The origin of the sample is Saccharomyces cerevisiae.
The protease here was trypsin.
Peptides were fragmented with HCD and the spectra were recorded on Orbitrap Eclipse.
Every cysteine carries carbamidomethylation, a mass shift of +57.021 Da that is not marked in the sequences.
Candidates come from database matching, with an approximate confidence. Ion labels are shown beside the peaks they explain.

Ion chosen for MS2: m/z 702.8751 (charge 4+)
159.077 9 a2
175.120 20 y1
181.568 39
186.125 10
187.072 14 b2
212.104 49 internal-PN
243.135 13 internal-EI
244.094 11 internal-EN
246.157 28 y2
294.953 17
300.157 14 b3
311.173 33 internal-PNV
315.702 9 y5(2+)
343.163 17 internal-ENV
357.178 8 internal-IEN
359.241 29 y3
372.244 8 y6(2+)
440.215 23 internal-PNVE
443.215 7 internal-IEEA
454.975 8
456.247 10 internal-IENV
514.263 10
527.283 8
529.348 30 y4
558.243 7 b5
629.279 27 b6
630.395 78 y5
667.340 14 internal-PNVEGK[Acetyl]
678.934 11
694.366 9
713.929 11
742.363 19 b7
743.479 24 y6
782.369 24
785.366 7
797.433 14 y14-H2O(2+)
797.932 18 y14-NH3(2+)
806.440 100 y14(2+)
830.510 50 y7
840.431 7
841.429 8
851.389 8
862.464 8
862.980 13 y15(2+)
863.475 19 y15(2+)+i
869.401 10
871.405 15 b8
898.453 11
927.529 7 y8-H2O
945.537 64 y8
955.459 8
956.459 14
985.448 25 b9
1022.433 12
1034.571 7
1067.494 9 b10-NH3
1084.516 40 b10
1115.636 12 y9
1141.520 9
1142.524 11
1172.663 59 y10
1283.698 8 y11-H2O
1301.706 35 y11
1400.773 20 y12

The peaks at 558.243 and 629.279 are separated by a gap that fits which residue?
The separation is 71.036, consistent with alanine (A) at residue mass 71.037.

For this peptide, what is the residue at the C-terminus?
Arginine [R].

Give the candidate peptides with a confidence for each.
GEIEEAIENVLPNVEGK[Acetyl]DSLTK[Acetyl]IAR (90%)